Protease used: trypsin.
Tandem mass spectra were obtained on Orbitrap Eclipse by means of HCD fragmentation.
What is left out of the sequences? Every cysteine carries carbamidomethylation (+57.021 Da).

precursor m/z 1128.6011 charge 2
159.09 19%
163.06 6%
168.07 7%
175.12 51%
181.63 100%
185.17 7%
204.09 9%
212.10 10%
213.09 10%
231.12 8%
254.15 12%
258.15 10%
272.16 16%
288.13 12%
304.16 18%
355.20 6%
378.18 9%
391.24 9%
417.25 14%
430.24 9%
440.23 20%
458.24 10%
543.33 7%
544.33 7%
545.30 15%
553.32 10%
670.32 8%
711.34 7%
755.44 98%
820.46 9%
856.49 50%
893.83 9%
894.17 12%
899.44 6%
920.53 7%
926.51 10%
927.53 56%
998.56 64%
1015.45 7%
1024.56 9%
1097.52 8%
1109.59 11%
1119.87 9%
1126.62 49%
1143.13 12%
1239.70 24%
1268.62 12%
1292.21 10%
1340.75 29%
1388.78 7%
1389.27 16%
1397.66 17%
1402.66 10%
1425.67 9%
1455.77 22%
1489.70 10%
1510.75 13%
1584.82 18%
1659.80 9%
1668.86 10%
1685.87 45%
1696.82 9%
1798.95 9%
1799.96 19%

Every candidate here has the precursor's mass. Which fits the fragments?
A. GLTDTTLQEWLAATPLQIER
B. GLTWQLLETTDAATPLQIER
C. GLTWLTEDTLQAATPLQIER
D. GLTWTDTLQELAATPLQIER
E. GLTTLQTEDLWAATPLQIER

It's C: GLTWLTEDTLQAATPLQIER. Totals of matched b and y ions: 9 for A, 11 for B, 17 for C, 11 for D and 9 for E.

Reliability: 0.99
Annotation:
* 755.44 = y6+
* 998.56 = y9+
* 927.53 = y8+
* 175.12 = y1+
* 856.49 = y7+
* 1126.62 = y10+
* 1685.87 = y15+
* 1340.75 = y12+
* 1239.70 = y11+
* 1455.77 = y13+
* 440.23 = b4-H2O+
* 1799.96 = y16+ 13C
* 159.09 = imm W
* 1584.82 = y14+
* 304.16 = y2+
* 272.16 = b3+
* 545.30 = y4+
* 417.25 = y3+
* 288.13 = int(TW)
* 254.15 = b3-H2O+
* 1109.59 = y10-NH3+
* 458.24 = b4+
* 553.32 = b5-H2O+
* 1798.95 = y16+
* 430.24 = a4+